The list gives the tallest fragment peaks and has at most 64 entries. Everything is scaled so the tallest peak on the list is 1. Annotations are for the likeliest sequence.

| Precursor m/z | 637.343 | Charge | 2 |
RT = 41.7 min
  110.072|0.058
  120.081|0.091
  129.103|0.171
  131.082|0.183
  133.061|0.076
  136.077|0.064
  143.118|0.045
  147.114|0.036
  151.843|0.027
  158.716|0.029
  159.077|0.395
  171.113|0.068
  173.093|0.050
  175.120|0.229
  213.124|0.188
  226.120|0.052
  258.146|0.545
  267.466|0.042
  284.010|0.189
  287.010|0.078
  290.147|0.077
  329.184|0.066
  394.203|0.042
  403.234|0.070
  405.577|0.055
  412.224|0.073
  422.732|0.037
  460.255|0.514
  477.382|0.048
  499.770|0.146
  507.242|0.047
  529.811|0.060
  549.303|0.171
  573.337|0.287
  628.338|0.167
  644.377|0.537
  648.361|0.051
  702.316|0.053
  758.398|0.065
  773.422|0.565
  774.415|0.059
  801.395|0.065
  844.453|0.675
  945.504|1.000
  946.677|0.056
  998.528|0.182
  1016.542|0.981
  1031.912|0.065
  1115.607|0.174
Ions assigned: 131.082 a2, 143.118 AV-CO internal, 159.077 b2, 171.113 AV internal, 173.093 AT internal, 175.120 y1, 258.146 b3, 290.147 y2, 329.184 b4, 403.234 y3, 412.224 b5-H2O, 422.732 y8^2, 460.255 y4, 499.770 y10-H2O^2, 549.303 y11-H2O^2, 573.337 y5, 628.338 prec-H2O^2, 644.377 y6, 773.422 y7, 844.453 y8, 945.504 y9, 998.528 y10-H2O, 1016.542 y10, 1115.607 y11
Matches:
* SAVATAEALGLDR (confident)
Calculated mass: 1272.6674 Da
Source protein: BCL-6 corepressor (BCOR, Q6W2J9)
Position in protein: 158-170
Protein's organism: Homo sapiens
Precursor neutral mass: 1272.671 Da
Stretches of unproven order: S1-A2

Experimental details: The sample was sourced from Homo sapiens. Enzyme used for proteolysis: trypsin. The data were collected using HCD fragmentation.